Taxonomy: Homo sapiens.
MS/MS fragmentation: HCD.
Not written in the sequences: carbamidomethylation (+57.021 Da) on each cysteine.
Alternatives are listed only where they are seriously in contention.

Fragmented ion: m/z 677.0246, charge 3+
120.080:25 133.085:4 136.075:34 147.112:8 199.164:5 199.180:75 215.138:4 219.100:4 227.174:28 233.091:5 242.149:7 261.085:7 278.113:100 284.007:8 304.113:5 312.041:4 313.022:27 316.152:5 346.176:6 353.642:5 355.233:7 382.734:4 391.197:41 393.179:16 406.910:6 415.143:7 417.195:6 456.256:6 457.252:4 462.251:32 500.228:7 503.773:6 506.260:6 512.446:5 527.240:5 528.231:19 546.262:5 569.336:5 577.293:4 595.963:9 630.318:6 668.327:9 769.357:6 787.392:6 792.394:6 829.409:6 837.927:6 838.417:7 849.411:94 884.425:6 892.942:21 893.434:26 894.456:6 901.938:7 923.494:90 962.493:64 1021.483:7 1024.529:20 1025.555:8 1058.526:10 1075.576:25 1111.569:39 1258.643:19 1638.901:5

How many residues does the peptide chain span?
The peptide is 18 residues long.

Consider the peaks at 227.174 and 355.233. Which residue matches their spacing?
Measured gap 128.059 versus residue mass 128.059: a match to glutamine (Q).

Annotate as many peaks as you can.
y1+ at 147.112, y4+ at 456.256, y5+ at 569.336, y8+ at 923.494, y8++ at 462.251, y9+ at 1024.529, y10+ at 1111.569, y11+ at 1258.643, y14++ at 787.392, y15++ at 837.927, y16++ at 901.938, b2+ at 227.174, b3+ at 355.233, y9-H2O++ at 503.773, y15-NH3++ at 829.409, y16-H2O++ at 892.942, y16-NH3++ at 893.434, a2+ at 199.180, LQ internal at 242.149, TSD internal at 304.113, SDL internal at 316.152, TSDL internal at 417.195, imm. F at 120.080

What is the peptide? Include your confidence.
ILQTSDLFSTPEQLHTAK
Confidence: 99%

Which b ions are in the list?
b2 and b3.

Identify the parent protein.
Protein FAM171B (FAM171B, Q6P995), residues 541 to 558.